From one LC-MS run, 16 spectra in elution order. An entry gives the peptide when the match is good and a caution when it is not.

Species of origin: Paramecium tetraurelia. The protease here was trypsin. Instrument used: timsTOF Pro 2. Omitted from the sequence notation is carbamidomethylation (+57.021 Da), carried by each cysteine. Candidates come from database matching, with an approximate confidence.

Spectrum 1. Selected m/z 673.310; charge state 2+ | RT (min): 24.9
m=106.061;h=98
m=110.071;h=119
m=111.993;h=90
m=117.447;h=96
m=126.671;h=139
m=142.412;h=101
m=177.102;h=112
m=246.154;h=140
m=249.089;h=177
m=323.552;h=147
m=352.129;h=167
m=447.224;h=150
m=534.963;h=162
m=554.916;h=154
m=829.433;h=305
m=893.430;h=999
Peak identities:
y(8) 893.43
int. M[Oxidation]T 249.09
b(3) 352.13
y(8)^2+ 447.22
a(2) 177.10
Candidate: GFM[Oxidation]TPQTSSM[Oxidation]VK 0.60

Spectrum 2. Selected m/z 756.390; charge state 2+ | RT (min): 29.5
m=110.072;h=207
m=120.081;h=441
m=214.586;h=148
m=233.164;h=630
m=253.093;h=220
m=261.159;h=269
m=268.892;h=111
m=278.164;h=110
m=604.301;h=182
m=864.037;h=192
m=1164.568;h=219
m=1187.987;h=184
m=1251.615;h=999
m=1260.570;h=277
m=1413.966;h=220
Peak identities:
b(12) 1251.62
a(2) 233.16
imm. F 120.08
b(2) 261.16
y(11) 1164.57
y(5) 604.30
Candidate: IFSSTTGTINQTNK 0.90
Modified residues: none
Cleavages seen: 4 of 13
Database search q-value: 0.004
Protein match: S1 motif domain-containing protein (GSPATT00007718001, A0CIG6)
Protein's organism: Paramecium tetraurelia
Residues the ladder does not order: I1-F2, S4-I9, N10-T12, N13-K14

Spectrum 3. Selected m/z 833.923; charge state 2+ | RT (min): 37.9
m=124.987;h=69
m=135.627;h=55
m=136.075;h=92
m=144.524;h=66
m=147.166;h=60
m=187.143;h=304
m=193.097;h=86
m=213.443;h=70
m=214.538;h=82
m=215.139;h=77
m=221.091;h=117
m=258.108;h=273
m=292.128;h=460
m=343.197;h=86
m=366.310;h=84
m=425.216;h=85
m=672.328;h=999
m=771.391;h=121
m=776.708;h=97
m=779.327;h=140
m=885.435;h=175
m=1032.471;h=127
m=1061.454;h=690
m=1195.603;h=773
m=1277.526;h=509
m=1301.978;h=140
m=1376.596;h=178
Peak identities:
y(7) 672.33
y(12) 1195.60
a(2) 187.14
int. QE 258.11
y(9) 885.44
y(8) 771.39
b(3) 343.20
int. PNVN 425.22
b(2) 215.14
Candidate: TIQEPNVNVPNGDAAK 0.90
Modified residues: none
Cleavages seen: 6 of 15
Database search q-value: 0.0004
Protein match: Chromosome undetermined scaffold_14, whole genome shotgun sequence (GSPATT00005980001, A0C010)
Protein's organism: Paramecium tetraurelia
Residues the ladder does not order: T1-I2, P5-V7, P10-K16

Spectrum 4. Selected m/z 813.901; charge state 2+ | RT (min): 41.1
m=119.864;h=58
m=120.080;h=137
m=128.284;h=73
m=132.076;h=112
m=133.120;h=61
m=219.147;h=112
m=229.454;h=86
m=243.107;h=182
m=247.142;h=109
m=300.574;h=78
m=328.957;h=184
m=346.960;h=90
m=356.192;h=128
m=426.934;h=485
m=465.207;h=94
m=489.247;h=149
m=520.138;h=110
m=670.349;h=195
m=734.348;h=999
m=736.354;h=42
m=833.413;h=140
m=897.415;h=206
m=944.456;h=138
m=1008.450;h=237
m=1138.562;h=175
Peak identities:
y(7) 734.35
y(9)-NH3 1008.45
y(8) 897.42
y(7)-CH4SO 670.35
int. NQ 243.11
y(10) 1138.56
b(4) 489.25
y(8)-CH4SO 833.41
imm. F 120.08
int. NQL 356.19
a(2) 219.15
b(2) 247.14
y(4) 465.21
Candidate: FVNQLQYPATGM[Oxidation]NK 0.90
Modified residues: oxidation on M12
Cleavages seen: 5 of 13
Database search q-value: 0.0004
Residues the ladder does not order: F1-V2, N3-Q4, L5-Q6, P8-T10, G11-K14

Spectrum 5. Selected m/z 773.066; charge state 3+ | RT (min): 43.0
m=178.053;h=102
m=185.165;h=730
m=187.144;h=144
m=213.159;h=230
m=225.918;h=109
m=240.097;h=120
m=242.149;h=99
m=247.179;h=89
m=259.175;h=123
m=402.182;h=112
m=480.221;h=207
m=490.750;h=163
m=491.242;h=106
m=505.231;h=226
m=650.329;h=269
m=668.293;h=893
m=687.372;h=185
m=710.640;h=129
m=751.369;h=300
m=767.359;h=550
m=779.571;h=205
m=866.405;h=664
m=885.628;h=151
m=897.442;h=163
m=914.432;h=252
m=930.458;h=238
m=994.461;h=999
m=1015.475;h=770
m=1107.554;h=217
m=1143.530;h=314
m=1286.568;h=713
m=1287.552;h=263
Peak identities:
y(9) 994.46
a(2) 185.17
y(8) 866.41
y(7) 751.37
y(6) 650.33
y(9)-CH4SO 930.46
b(2) 213.16
y(10) 1107.55
y(4) 480.22
Candidate: IVPDKNNNTLTIQDTGIGM[Oxidation]TR 0.90
Modified residues: oxidation on M19
Cleavages seen: 7 of 20
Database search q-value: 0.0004
Residues the ladder does not order: I1-V2, P3-T11, G16-I17, G18-R21

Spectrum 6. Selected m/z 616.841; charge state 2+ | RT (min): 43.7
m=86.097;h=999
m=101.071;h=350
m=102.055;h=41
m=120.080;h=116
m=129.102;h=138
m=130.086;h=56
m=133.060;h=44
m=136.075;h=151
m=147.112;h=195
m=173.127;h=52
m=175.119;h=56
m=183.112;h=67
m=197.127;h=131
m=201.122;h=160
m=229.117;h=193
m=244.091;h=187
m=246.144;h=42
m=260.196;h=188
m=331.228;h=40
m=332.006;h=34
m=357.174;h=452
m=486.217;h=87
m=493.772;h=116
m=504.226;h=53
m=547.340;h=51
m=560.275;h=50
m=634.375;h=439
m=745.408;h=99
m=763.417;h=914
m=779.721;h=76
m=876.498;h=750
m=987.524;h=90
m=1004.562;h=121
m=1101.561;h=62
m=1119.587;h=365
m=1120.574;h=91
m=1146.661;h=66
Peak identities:
imm. L/I 86.10
y(7) 763.42
y(8) 876.50
b(3) 357.17
y(6) 634.38
y(10) 1119.59
imm. Q 101.07
y(1) 147.11
b(2) 229.12
y(2) 260.20
int. DQ 244.09
a(2) 201.12
y(1)-H2O 129.10
y(9) 1004.56
y(7)-H2O 745.41
y(9)-NH3 987.52
int. DQLE 486.22
y(1)-NH3 130.09
y(5) 547.34
imm. E 102.06
Candidate: IDQLESSSIIK 0.99
Modified residues: none
Cleavages seen: 8 of 10
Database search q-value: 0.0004
Protein match: GRIP domain-containing protein (GSPATT00007625001, A0CI73)
Protein's organism: Paramecium tetraurelia
Residues the ladder does not order: S7-I9

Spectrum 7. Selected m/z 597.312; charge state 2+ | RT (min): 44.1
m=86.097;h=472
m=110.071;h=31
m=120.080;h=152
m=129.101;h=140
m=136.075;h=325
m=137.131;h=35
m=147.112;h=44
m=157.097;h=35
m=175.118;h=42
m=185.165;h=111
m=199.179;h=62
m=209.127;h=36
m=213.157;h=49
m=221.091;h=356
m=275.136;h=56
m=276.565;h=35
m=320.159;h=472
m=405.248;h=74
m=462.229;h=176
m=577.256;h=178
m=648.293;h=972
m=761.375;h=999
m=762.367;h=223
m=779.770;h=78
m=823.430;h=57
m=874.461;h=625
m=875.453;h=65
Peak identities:
y(7) 761.38
y(6) 648.29
y(8) 874.46
b(3) 320.16
imm. L/I 86.10
b(2) 221.09
imm. Y 136.08
y(5) 577.26
y(4) 462.23
int. GV-CO 129.10
int. VI-CO 185.17
int. VI 213.16
y(1) 175.12
int. GV 157.10
Candidate: YGVILADETGR 0.99
Modified residues: none
Cleavages seen: 7 of 10
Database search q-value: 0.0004
Residues the ladder does not order: Y1-G2, E8-G10

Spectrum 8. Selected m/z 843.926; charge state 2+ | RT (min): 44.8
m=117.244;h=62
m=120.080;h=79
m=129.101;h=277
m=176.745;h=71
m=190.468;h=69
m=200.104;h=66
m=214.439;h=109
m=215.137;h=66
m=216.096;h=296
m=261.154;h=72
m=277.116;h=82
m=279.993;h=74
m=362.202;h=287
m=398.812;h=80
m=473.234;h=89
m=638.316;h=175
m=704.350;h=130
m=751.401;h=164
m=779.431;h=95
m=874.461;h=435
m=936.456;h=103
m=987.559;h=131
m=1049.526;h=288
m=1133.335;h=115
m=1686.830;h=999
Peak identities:
parent 1686.83
b(2) 216.10
b(9) 1049.53
y(3) 362.20
y(1)-H2O 129.10
y(5) 638.32
y(6) 751.40
b(8) 936.46
y(4)-H2O 473.23
imm. F 120.08
y(2) 261.15
Candidate: SQEHNNLLIFETNK 0.90
Modified residues: none
Cleavages seen: 5 of 13
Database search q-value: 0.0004
Protein match: Uncharacterized protein (GSPATT00001876001, A0D718)
Protein's organism: Paramecium tetraurelia
Residues the ladder does not order: S1-Q2, E3-L8, F10-E11, N13-K14

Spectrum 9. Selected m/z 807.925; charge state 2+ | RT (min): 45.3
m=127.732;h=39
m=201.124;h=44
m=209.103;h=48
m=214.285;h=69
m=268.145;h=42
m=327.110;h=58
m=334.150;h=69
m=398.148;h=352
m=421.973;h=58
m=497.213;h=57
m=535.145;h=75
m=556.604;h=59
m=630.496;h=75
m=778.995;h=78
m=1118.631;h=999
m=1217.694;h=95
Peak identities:
y(10) 1118.63
b(3) 398.15
y(11) 1217.69
b(3)-CH4SO 334.15
b(2) 327.11
b(4) 497.21
int. HA 209.10
int. VT 201.12
Candidate: [Acetyl]-M[Oxidation]HAVPEHVTIGLPR 0.60

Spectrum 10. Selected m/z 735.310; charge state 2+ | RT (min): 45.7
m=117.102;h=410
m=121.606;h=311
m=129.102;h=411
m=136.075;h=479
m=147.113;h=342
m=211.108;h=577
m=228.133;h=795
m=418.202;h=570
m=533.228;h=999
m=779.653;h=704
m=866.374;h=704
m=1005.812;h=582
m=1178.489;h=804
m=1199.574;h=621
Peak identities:
y(4) 533.23
y(9)-CH4SO 1178.49
b(2) 228.13
y(6) 866.37
b(2)-NH3 211.11
y(3) 418.20
Candidate: VQM[Oxidation]DNWFDENR 0.90
Modified residues: oxidation on M3
Cleavages seen: 4 of 10
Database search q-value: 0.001
Residues the ladder does not order: V1-Q2, M3-N5, W6-F7, E9-R11

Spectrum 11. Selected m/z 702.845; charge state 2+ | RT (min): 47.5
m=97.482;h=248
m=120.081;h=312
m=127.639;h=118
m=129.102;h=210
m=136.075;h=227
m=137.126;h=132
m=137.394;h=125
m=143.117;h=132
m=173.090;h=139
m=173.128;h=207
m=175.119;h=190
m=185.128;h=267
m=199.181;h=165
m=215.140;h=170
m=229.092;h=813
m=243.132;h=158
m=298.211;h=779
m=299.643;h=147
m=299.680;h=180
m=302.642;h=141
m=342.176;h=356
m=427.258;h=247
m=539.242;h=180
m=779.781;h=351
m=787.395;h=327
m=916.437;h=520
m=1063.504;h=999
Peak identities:
y(9) 1063.50
b(2) 229.09
y(8) 916.44
b(3) 342.18
y(7) 787.40
imm. F 120.08
y(1) 175.12
Candidate: NNLFEAQDLQGR 0.90
Modified residues: none
Cleavages seen: 5 of 11
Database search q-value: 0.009
Protein match: PiggyBac transposable element-derived protein domain-containing protein (GSPATT00013493001, A0D4S9)
Protein's organism: Paramecium tetraurelia
Residues the ladder does not order: A6-G11

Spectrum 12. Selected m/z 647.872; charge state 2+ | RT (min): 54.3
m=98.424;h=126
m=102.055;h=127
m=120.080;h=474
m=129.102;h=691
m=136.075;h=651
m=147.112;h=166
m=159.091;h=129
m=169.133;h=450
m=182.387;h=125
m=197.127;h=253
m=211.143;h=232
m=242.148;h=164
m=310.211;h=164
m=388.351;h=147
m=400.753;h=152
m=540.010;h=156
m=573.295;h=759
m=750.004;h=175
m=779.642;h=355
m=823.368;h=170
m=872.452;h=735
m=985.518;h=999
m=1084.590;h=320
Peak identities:
y(9) 985.52
y(5) 573.30
y(8) 872.45
y(1)-H2O 129.10
int. PV-CO 169.13
y(10) 1084.59
int. PV 197.13
b(2) 211.14
y(1) 147.11
b(3) 310.21
Candidate: LPVLDIAPNSQK 0.90
Modified residues: none
Cleavages seen: 5 of 11
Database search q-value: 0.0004
Protein match: Transmembrane protein (GSPATT00030253001, A0BM52)
Protein's organism: Paramecium tetraurelia
Residues the ladder does not order: L1-P2, D5-A7, P8-Q11

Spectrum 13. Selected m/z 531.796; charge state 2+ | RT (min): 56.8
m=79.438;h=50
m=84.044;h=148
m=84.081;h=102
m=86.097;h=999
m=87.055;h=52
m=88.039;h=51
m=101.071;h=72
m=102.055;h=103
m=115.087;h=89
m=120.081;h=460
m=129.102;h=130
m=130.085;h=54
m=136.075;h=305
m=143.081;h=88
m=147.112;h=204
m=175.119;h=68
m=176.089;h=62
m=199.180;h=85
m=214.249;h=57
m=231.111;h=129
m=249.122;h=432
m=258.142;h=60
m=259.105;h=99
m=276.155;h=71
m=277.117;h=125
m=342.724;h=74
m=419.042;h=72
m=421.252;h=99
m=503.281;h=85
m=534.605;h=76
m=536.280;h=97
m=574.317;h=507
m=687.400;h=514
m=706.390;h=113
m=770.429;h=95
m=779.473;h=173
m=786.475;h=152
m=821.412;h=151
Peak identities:
imm. L/I 86.10
y(6) 687.40
y(5) 574.32
imm. F 120.08
a(2) 249.12
y(1) 147.11
y(7) 786.48
imm. E-H2O 84.04
y(1)-H2O 129.10
b(2) 277.12
a(1) 102.06
imm. K-NH3 84.08
b(2)-H2O 259.11
y(4) 503.28
y(2) 276.16
y(2)-H2O 258.14
y(1)-NH3 130.09
imm. N 87.06
Candidate: EFVLANLEK 0.99
Modified residues: none
Cleavages seen: 6 of 8
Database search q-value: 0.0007
Protein match: Nucleoplasmin-like domain-containing protein (GSPATT00006207001, A0C0N7)
Protein's organism: Paramecium tetraurelia
Residues the ladder does not order: E1-F2, N6-L7

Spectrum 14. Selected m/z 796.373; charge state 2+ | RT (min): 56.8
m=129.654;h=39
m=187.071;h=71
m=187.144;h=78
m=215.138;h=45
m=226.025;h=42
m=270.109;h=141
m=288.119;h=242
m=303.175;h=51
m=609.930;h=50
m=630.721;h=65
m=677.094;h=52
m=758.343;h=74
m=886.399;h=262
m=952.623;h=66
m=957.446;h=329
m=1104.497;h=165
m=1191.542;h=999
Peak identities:
y(9) 1191.54
y(7) 957.45
y(6) 886.40
b(3) 288.12
y(8) 1104.50
b(3)-H2O 270.11
int. TI-CO 187.14
y(5) 758.34
b(2) 187.07
y(2) 303.18
int. TI 215.14
Candidate: GETISFAQYYEQR 0.99
Modified residues: none
Cleavages seen: 8 of 12
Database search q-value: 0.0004
Residues the ladder does not order: G1-E2, Y9-E11, Q12-R13

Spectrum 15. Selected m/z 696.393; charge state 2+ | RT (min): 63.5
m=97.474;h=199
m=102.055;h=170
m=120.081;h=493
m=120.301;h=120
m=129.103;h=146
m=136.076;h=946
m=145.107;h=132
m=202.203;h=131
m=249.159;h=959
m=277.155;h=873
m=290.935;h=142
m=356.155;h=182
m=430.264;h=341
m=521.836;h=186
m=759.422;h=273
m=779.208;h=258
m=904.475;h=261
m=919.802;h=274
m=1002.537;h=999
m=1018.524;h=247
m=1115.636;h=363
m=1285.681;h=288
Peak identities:
y(10) 1002.54
a(2) 249.16
imm. Y 136.08
b(2) 277.16
y(11) 1115.64
y(4) 430.26
y(7) 759.42
y(1)-H2O 129.10
Candidate: LYLSGVDITPSVK 0.90
Modified residues: none
Cleavages seen: 4 of 12
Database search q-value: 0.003
Residues the ladder does not order: L1-Y2, S4-V6, D7-T9, P10-K13

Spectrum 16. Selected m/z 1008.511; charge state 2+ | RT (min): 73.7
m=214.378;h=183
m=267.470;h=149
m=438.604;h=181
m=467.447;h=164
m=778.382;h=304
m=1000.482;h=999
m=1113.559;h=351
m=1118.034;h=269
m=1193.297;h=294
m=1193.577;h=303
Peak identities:
y(9) 1000.48
b(11) 1113.56
Candidate: TSQTDLSGILPDNLEADVK 0.60